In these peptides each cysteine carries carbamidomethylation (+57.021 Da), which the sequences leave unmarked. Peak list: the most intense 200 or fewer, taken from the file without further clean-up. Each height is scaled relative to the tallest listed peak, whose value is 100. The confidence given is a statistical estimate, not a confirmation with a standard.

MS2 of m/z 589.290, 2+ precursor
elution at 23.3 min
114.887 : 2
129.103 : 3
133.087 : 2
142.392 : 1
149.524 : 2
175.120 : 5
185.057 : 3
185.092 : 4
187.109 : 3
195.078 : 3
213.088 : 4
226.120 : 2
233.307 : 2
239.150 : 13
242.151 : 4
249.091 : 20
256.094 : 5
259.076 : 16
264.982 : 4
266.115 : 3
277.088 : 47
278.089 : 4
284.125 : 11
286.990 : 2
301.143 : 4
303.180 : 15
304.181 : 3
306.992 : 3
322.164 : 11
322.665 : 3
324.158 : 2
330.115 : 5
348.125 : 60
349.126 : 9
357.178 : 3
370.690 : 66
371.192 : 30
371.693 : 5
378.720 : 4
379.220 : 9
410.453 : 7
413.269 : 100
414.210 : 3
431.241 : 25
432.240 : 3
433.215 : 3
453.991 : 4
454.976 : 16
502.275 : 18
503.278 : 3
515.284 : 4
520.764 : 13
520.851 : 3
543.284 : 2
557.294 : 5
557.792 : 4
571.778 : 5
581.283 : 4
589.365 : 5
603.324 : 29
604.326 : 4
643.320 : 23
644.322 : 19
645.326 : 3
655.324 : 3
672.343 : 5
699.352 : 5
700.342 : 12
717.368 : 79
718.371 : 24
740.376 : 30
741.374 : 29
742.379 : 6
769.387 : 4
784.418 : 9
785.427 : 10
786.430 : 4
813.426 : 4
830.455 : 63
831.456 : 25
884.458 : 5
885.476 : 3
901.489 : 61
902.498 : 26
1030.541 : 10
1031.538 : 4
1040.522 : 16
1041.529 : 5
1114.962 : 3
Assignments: 717.368 -> y7, 830.455 -> y8, 901.489 -> y9, 348.125 -> b3, 277.088 -> b2, 603.324 -> y6, 902.498 -> y9 M+1, 431.241 -> y4, 831.456 -> y8 M+1, 718.371 -> y7 M+1, 249.091 -> a2, 502.275 -> y5, 259.076 -> b2-18, 303.180 -> y3, 700.342 -> y7-17, 284.125 -> b3-64, 1030.541 -> y10, 349.126 -> b3 M+1, 557.294 -> prec-64(2+), 699.352 -> y7-18, 175.120 -> y1, 884.458 -> y9-17, 330.115 -> b3-18, 213.088 -> b2-64, 1031.538 -> y10 M+1, 557.792 -> prec-64(2+) M+1, 813.426 -> y8-17, 278.089 -> b2 M+1, 604.326 -> y6 M+1, 503.278 -> y5 M+1, 432.240 -> y4 M+1, 414.210 -> y4-17, 304.181 -> y3 M+1
Possible peptides:
* M[Oxidation]EALNTAQGAR, almost certain
Intensity explained: 53%
Organism: Homo sapiens
Residues the ladder does not order: G9-A10

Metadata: Sample organism: Homo sapiens. Dissociation method: HCD.